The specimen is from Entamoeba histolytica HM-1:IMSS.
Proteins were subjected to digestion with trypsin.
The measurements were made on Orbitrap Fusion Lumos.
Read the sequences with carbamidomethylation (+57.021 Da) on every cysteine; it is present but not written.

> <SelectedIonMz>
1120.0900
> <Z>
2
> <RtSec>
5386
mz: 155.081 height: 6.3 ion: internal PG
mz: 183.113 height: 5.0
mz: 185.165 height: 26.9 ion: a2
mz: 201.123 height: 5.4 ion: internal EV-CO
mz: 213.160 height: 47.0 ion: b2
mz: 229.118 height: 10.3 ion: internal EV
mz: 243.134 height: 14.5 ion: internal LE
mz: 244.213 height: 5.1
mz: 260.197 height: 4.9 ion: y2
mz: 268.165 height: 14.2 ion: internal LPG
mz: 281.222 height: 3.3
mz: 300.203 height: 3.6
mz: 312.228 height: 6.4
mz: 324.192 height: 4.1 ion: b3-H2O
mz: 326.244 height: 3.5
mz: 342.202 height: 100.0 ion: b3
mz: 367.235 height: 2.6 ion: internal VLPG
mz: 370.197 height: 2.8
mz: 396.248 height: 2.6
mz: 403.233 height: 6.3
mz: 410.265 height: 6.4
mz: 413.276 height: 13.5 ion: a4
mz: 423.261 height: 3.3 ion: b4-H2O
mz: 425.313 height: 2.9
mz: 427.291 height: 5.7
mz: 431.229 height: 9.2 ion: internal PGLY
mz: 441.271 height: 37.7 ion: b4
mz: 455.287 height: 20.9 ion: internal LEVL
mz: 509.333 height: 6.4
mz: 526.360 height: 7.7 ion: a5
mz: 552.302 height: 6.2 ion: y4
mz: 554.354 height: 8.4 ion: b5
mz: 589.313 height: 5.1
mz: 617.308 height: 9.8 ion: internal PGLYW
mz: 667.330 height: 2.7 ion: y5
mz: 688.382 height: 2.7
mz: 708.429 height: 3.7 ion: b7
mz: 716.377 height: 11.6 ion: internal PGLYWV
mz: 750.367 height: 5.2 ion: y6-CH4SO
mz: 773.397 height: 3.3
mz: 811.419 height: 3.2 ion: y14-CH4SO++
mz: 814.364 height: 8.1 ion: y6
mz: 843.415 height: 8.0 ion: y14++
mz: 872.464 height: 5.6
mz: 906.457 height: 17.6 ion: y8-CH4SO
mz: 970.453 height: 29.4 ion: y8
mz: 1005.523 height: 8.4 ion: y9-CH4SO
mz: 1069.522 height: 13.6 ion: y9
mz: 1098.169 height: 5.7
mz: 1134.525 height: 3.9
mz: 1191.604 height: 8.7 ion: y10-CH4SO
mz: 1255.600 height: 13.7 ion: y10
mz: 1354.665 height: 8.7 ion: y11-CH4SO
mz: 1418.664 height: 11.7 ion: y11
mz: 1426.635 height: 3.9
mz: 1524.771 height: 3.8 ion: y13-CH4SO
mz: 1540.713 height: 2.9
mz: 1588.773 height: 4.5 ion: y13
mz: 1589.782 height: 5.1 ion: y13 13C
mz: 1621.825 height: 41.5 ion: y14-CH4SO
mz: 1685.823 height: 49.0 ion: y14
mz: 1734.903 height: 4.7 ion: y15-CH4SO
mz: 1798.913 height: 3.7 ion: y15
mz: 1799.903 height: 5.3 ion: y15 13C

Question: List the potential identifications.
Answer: VLEVLPGLYWVGVM[Oxidation]DYELK (almost certain)